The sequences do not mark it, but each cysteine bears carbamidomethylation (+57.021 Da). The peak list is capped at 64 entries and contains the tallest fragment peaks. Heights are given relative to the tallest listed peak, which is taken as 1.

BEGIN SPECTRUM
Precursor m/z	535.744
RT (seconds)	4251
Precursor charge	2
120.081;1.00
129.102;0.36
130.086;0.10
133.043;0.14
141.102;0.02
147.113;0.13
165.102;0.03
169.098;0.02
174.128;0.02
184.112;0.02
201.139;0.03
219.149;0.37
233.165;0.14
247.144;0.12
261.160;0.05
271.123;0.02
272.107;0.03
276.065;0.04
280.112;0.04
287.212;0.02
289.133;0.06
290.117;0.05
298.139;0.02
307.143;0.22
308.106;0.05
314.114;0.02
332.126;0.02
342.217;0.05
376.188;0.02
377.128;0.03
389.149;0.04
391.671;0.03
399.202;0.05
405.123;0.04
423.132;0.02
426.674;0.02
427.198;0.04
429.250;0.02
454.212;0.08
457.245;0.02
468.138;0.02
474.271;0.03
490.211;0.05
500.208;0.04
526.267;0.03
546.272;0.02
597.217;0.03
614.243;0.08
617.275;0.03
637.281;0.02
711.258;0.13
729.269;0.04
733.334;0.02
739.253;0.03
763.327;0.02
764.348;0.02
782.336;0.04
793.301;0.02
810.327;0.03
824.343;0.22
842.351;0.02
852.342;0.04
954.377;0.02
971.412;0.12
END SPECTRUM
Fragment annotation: y1 +K at 147.113, y2 +C at 307.143, y3 +F at 454.212, y4 +C at 614.243, y5 +D(-h2o) at 711.258, y6 +L at 824.343, y7 +F at 971.412, b2 +VF at 247.144, b4 +LD(-h2o) at 457.245, b5 +C at 617.275, b6 +F at 764.348, y1-H2O at 129.102, y1-NH3 at 130.086, y2-H2O at 289.133, y2-NH3 at 290.117, y4-NH3 at 597.217, y7-NH3 at 954.377, b3-H2O at 342.217, a2 at 219.149, a4 at 429.250, FL-CO internal at 233.165, FL internal at 261.160, CF-CO internal at 280.112, CF internal at 308.106, D(-h2o)CF internal at 405.123, CFC internal at 468.138, F immonium at 120.081, C(cam) immonium at 133.043
Top candidate: VFLD(-h2o)CFCK, probability 0.80
Observed mass: 1069.473 Da

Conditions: The proteins were cleaved with trypsin. Acquired on Orbitrap Exploris 480 with HCD.